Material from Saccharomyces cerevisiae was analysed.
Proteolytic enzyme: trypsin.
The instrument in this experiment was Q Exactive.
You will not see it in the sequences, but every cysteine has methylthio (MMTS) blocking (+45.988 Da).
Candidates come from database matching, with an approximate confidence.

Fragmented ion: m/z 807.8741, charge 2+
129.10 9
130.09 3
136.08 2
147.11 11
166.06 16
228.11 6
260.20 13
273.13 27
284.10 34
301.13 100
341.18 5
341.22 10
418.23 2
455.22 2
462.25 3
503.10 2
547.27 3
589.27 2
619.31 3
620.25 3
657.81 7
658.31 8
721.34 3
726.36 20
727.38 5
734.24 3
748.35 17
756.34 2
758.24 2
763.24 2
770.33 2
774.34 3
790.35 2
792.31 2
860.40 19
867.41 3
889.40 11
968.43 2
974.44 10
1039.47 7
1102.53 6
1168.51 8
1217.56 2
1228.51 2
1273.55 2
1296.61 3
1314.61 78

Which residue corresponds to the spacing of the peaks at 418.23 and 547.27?
A residue mass of 129.04, that of glutamate (E), matches the observed gap of 129.04.

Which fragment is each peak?
147.11 → y1 +K
418.23 → y4 +AAE
547.27 → y5 +E
860.40 → y8 +PSE
974.44 → y9 +N
1102.53 → y10 +K
1217.56 → y11 +D
1314.61 → y12 +P
657.81 → y12^2+
301.13 → b2 +YH
129.10 → y1-H2O
130.09 → y1-NH3
658.31 → y6-H2O
1296.61 → y12-H2O
273.13 → a2
341.18 → int. PDK
455.22 → int. PDKN
136.08 → immonium Y

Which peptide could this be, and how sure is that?
1. YHPDKNPSEEAAEK	secure

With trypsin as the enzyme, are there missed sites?
Yes: after K5 (1 in all).

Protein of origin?
Mitochondrial protein import protein MAS5 (YDJ1, P25491), residues 33 to 46.

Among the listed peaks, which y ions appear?
y1, y4, y5, y8, y9, y10, y11 and y12.